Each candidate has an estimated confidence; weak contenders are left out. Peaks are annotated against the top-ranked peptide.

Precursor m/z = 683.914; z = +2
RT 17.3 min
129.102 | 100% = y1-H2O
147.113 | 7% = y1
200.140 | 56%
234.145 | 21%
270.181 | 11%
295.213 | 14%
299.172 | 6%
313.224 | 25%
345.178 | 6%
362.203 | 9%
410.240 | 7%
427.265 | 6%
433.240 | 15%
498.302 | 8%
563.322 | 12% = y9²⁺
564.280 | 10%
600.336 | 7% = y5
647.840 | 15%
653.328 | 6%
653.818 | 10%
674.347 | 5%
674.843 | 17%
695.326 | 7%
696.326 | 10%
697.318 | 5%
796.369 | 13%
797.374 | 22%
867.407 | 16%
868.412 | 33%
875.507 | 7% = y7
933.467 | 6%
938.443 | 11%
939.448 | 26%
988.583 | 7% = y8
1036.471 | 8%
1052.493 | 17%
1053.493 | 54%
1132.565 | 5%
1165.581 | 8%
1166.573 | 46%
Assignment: KLHLFKPENIK (prob. 90%)
PTMs: none
Calculated mass: 1365.8133 Da
Intensity explained: 21%
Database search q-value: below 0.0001
Likely co-fragmented peptide: AKINAATMMAQSK [z=2] - b2 200.140, y2 234.145, b3 313.224, y3 362.203, b4 427.265, y4 433.240, b5 498.302, y5 564.280, y6 695.326, y7 796.369, y8 867.407, y9 938.443, y10 1052.493

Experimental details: Species in the dataset: Cellulophaga lytica and Pseudosulfitobacter pseudonitzschiae. The sample: material: cells from agar colonies; medium: RMAR agar (1.2% agar). Enzymatic digestion was performed using trypsin. Fragmentation: HCD; instrument: Orbitrap Exploris 480.